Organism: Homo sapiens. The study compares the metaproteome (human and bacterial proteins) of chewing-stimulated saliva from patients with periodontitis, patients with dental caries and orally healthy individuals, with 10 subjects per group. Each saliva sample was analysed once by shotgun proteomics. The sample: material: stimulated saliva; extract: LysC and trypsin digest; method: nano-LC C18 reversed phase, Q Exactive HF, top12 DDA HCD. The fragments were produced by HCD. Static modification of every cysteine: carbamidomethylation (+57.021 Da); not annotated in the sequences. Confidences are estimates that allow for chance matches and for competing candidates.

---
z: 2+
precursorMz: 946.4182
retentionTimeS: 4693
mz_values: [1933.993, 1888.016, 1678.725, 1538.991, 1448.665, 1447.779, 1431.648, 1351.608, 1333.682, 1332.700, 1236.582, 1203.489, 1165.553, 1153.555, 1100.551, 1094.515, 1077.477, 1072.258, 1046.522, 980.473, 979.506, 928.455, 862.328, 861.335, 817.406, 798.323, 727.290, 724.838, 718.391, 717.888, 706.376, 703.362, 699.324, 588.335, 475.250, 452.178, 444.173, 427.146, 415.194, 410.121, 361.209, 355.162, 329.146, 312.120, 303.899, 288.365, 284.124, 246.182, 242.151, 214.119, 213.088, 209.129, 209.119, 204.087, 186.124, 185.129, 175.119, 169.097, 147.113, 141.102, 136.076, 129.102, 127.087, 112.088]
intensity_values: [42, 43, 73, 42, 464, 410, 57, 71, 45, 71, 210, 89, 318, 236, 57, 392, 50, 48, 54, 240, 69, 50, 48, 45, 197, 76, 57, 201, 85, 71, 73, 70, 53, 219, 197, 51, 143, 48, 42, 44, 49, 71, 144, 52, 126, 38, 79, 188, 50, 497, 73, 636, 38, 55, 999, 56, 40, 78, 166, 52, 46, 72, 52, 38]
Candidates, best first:
1) NVDDPDAANYNDINDVK: near certain, 99%
Mods: none; Elemental formula: C78H118N22O33; Theoretical neutral mass: 1890.8232 Da; Organism: Homo sapiens
Fragment assignments: y1-H2O+ 129.102, immonium Y 136.076, y1+ 147.113, a2+ 186.124, DP internal 213.088, b2+ 214.119, y2+ 246.182, PDA internal 284.124, b3-NH3+ 312.120, b3+ 329.146, PDAA internal 355.162, y3+ 361.209, b4-NH3+ 427.146, b4+ 444.173, y4+ 475.250, y5+ 588.335, y6+ 703.362, y13++ 724.838, b7+ 727.290, b8+ 798.323, y7+ 817.406, y8+ 980.473, y9-NH3+ 1077.477, y9+ 1094.515, y10+ 1165.553, y11+ 1236.582, y12+ 1351.608, y13-NH3+ 1431.648, y13+ 1448.665, y15+ 1678.725